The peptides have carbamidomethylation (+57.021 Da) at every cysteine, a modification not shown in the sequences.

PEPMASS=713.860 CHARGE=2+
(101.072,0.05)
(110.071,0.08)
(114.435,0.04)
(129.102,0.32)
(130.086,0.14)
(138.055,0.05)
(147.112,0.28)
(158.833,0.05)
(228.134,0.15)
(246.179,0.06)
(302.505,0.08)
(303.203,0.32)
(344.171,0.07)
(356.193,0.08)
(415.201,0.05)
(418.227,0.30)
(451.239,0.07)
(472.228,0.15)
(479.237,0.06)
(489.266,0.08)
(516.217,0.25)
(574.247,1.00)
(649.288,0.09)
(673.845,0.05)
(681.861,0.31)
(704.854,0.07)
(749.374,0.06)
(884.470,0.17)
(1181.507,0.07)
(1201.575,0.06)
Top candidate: LNNHAQM(ox)IAN(deam)GVK (confident)
PTMs: oxidation on M7 and deamidation on N10; Molecular formula: C59H99N19O20S; Explained intensity: 51%; Bonds covered: 8 of 12; Order taken from the database: L1-N2, N3-H4, A5-Q6, M7-I8
Peaks accounted for: imm(Q) = 101.07, imm(H) = 110.07, y1-H2O = 129.10, y1-NH3 = 130.09, y1 = 147.11, b2 = 228.13, y2 = 246.18, y3 = 303.20, y4 = 418.23, a4 = 451.24, b4 = 479.24, y5 = 489.27, precursor-CH4SO²⁺ = 681.86, precursor-H2O²⁺ = 704.85, y7 = 749.37

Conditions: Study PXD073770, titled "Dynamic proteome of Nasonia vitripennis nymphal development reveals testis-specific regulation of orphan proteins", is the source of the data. Sample: Nasonia vitripennis. Enzyme used for proteolysis: trypsin. Recorded on Q Exactive HF.